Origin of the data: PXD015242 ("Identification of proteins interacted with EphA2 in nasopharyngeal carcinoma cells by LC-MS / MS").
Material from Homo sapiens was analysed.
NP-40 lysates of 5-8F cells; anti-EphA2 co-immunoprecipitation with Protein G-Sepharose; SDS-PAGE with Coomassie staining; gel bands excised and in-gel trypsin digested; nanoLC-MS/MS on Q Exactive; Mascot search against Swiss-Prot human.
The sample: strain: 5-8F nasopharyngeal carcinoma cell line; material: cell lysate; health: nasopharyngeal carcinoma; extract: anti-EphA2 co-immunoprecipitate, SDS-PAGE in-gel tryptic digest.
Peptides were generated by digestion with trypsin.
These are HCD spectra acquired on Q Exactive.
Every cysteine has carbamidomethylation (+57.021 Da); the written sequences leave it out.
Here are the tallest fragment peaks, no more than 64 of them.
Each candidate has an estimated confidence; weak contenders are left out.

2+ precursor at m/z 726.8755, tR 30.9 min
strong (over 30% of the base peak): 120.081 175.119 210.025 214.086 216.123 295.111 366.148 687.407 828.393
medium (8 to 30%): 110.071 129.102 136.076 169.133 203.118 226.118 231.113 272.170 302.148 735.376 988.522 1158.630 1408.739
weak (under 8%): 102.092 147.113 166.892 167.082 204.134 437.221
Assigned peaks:
- immonium F, 120.081
- y7, 687.407
- b2, 295.111
- b3, 366.148
- y10, 988.522
- b2-CH4SO, 231.113
- y12, 1158.630
- y1-H2O, 129.102
- b3-CH4SO, 302.148
- y1, 147.113
- y2, 204.134
Suggested sequence: FM(+15.99)AVSDVPSLSVGK (confidence 90%)
Modifications: oxidation on M2
Precursor error: +2.4 ppm
Backbone bonds with an ion: 6 of 13
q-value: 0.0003
Source protein: Focadhesin (FOCAD, Q5VW36)
Organism: Homo sapiens
Observed mass: 1451.736 Da
Order not shown by the fragments: F1-M2, S5-V7, P8-V12